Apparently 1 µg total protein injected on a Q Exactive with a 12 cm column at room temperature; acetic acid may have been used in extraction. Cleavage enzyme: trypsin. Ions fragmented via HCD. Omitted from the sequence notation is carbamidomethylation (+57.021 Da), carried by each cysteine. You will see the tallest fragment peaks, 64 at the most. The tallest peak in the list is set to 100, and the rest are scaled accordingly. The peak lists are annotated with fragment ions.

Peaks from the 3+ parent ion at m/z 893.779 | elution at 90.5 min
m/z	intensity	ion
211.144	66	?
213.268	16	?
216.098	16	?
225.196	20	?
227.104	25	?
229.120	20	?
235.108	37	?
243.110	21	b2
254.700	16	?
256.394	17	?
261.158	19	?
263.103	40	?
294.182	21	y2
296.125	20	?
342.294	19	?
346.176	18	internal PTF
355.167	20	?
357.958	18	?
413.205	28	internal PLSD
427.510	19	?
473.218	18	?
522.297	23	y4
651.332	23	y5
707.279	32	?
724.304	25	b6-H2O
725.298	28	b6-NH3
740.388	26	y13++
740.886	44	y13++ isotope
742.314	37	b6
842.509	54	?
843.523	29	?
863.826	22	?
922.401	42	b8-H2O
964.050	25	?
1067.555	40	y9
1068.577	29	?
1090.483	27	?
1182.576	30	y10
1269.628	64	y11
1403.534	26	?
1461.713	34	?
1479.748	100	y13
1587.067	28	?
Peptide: QNPESWPTFLPLSDTTTLEEVFK (0.90)
Molecular formula: C123H183N27O40
Calculated mass: 2678.3116 Da
Matched intensity: 45%
Bonds covered: 9 of 22
Neutral mass: 2678.315 Da
Order not shown by the fragments: Q1-N2, P3-W6, P7-L10, P11-L12, T15-L18, E20-V21, F22-K23